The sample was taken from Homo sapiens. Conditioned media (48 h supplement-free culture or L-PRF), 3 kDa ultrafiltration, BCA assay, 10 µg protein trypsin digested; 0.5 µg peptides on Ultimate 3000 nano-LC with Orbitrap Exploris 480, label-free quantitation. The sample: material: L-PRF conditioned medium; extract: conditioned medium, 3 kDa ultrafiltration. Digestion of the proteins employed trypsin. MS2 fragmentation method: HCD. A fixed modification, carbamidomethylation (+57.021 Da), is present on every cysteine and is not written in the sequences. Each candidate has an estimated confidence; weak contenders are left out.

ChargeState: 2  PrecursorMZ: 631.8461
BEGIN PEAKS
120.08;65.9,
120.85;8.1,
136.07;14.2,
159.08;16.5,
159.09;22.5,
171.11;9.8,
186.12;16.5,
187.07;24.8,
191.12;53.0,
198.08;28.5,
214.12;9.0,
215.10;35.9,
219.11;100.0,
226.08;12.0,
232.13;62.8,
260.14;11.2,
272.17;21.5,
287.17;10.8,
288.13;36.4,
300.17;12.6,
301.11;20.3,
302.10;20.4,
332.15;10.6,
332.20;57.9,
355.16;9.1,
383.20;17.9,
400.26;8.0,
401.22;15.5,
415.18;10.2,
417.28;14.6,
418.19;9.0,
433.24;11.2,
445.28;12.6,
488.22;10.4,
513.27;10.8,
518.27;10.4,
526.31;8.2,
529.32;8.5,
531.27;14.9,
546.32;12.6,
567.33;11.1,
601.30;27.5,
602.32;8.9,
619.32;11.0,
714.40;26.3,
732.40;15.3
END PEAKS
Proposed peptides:
#1 FALITWIGENV	highly likely, 90%
PTMs: none
Elemental formula: C61H91N13O16
Mass error: +5.5 ppm
Matched intensity: 74%
Precursor neutral mass: 1261.678 Da
Peak annotations: 232.13 is y2+, 418.19 is y4+, 531.27 is y5+, 219.11 is b2+, 332.20 is b3+, 445.28 is b4+, 546.32 is b5+, 732.40 is b6+, 214.12 is y2-H2O+, 215.10 is y2-NH3+, 513.27 is y5-H2O+, 714.40 is b6-H2O+, 191.12 is a2+, 417.28 is a4+, 159.08 is int. GE-CO, 171.11 is int. IG, 187.07 is int. GE, 260.14 is int. TW-CO, 272.17 is int. WI-CO, 288.13 is int. TW, 300.17 is int. WI, 301.11 is int. GEN, 383.20 is int. ITW-H2O, 401.22 is int. ITW, 120.08 is Imm-F, 159.09 is Imm-W